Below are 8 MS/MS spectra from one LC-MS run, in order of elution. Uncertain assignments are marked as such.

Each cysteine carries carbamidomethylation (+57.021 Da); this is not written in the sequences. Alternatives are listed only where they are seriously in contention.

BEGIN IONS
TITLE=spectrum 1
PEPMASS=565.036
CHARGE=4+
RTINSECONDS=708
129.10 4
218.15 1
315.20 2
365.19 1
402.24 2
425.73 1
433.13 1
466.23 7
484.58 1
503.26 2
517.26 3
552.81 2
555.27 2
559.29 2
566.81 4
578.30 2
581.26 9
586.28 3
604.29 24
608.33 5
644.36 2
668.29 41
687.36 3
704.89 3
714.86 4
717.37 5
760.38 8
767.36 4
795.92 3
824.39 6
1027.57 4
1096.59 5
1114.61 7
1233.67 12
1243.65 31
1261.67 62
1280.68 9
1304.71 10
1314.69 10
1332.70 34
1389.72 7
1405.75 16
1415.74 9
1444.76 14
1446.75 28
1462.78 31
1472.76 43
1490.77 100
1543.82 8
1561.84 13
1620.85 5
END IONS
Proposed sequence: EAARPAPRPVSEATGVSDTM[Oxidation]AK
Reliability: fairly high, 90%
Next best: none found
Theoretical neutral mass: 2256.1168 Da
Share of listed intensity explained: 75%
Bond coverage: 9 of 21
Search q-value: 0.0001
Fragment ions: 1490.77 is b15, 1261.67 is b12, 1472.76 is b15-H2O, 668.29 is y6, 1332.70 is b13, 1243.65 is b12-H2O, 1462.78 is a15, 604.29 is y6-CH4SO, 1233.67 is a12, 1304.71 is a13, 1314.69 is b13-H2O, 581.26 is y5, 1415.74 is b14-H2O, 466.23 is y4, 1114.61 is b11-H2O, 824.39 is y8, 717.37 is b14++, 767.36 is y7, 1027.57 is b10-H2O, 129.10 is y1-H2O, 517.26 is y5-CH4SO, 402.24 is y4-CH4SO, 578.30 is b6-H2O, 365.19 is y3, 218.15 is y2

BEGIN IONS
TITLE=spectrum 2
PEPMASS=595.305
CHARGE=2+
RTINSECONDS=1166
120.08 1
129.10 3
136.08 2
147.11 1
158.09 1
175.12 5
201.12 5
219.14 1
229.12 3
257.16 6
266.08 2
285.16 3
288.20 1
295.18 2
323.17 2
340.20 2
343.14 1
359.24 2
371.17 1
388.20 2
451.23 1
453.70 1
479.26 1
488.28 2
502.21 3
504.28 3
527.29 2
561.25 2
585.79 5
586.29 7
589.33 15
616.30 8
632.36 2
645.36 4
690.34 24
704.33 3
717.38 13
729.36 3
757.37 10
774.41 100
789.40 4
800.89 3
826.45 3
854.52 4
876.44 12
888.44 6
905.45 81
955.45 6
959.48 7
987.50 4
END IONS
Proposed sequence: GGGLMGQTEAIR
Reliability: high, 99%
Next best: none found
Theoretical neutral mass: 1188.5921 Da
Share of listed intensity explained: 64%
Bond coverage: 8 of 11
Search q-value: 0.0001
Fragment ions: 774.41 is y7, 905.45 is y8, 589.33 is y5, 717.38 is y6, 757.37 is y7-NH3, 586.29 is precursor-H2O++, 257.16 is a4, 175.12 is y1, 285.16 is b4, 488.28 is y4, 359.24 is y3, 288.20 is y2, 158.09 is y1-NH3

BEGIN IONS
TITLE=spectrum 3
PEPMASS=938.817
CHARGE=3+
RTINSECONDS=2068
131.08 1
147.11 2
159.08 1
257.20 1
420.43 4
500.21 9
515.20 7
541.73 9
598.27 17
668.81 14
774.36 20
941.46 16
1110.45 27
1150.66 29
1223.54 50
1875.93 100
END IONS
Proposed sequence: SADGDEGGRHQLIGATVGSDNKLYIIK
Reliability: low, 60%
Next best: something else - low, 40%
Fragment ions: 1223.54 is b12, 1150.66 is y10, 1110.45 is b11, 774.36 is b16-H2O++, 668.81 is b13++, 147.11 is y1, 131.08 is a2, 159.08 is b2

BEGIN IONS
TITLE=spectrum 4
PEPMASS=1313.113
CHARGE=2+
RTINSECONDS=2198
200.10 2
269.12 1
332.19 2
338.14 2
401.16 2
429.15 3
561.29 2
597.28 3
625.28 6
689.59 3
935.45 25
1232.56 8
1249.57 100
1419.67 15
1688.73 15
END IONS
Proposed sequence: AQLPGNCPVGPDGLPGCPYNTQAGGK
Reliability: low, 60%
Next best: something else - low, 40%
Fragment ions: 1249.57 is y12, 935.45 is y9, 1419.67 is y14, 625.28 is int PGNCPV, 429.15 is int PGNC, 332.19 is y4, 561.29 is y6, 200.10 is b2, 269.12 is int PGN

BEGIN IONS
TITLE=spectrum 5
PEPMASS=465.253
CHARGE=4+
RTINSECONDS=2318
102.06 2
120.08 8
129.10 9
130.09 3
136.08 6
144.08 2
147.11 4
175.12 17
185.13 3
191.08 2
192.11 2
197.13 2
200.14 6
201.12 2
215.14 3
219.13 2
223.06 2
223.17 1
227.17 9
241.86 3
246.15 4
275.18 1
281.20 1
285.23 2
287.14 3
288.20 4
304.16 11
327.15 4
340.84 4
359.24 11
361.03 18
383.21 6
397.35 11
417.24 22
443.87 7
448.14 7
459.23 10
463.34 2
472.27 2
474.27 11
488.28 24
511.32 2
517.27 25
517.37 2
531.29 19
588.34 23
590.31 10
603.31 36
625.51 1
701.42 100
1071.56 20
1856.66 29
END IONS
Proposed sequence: NLKEISKEEIADALER
Reliability: fairly high, 90%
Next best: none found
Theoretical neutral mass: 1856.9844 Da
Share of listed intensity explained: 27%
Bond coverage: 6 of 15
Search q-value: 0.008
Fragment ions: 603.31 is y5, 488.28 is y4, 417.24 is y3, 1071.56 is b9, 175.12 is y1, 304.16 is y2, 200.14 is a2, 287.14 is y2-NH3, 102.06 is immonium E

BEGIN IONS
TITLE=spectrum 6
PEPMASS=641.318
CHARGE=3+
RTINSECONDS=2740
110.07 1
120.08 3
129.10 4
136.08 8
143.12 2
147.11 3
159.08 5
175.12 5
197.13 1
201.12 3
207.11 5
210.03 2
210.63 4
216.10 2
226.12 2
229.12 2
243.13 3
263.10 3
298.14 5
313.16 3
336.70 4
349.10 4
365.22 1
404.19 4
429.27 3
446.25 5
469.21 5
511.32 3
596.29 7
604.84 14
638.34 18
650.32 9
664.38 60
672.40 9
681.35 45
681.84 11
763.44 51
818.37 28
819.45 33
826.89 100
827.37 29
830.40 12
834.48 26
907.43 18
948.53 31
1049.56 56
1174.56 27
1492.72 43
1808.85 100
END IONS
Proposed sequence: IGVCMGIFQEDNVQRR
Reliability: fairly high, 90%
Next best: none found
Theoretical neutral mass: 1920.9298 Da
Share of listed intensity explained: 46%
Bond coverage: 7 of 15
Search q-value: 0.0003
Fragment ions: 1808.85 is y15, 826.89 is y13++, 681.35 is y11++, 1492.72 is y12, 818.37 is y13-NH3++, 1174.56 is y9-NH3, 672.40 is y5, 596.29 is y9++, 175.12 is y1, 336.70 is y5++, 349.10 is int CMG, 120.08 is immonium F, 143.12 is a2

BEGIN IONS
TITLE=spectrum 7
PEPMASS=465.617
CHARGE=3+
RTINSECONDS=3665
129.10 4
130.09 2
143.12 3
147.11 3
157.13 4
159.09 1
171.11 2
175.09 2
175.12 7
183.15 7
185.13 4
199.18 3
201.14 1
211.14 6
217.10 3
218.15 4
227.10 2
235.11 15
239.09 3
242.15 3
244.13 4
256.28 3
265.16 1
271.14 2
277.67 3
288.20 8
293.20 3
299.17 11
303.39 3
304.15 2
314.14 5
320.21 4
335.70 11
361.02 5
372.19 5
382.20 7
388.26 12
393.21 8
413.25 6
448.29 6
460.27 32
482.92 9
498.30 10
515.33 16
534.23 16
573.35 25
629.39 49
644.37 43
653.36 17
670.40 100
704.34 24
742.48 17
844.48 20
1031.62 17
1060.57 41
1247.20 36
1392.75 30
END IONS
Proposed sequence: DKQPLALLQGLAK
Reliability: high, 99%
Next best: none found
Theoretical neutral mass: 1393.8293 Da
Share of listed intensity explained: 17%
Bond coverage: 7 of 12
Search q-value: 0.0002
Fragment ions: 629.39 is y6, 653.36 is b6, 742.48 is y7, 388.26 is y4, 372.19 is b3, 218.15 is y2, 129.10 is y1-H2O, 244.13 is b2, 147.11 is y1, 227.10 is b2-NH3, 130.09 is y1-NH3

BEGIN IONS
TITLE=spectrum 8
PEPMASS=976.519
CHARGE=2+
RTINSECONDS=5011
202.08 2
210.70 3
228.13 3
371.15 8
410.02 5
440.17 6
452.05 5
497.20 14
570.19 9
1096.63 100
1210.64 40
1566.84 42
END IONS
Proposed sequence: NLSAGEAVNPGWLGANLLR
Reliability: low, 60%
Next best: something else - low, 40%
Fragment ions: 1096.63 is y10, 1566.84 is y15, 228.13 is b2

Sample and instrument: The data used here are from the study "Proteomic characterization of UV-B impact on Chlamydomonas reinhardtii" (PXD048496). Origin (species): Chlamydomonas reinhardtii. Sample conditions: material: cells, membrane-enriched pellet; treatment: UV-B; time: 16 h; medium: High Salt Medium. Protein cleavage by trypsin. Instrument = Q Exactive HF.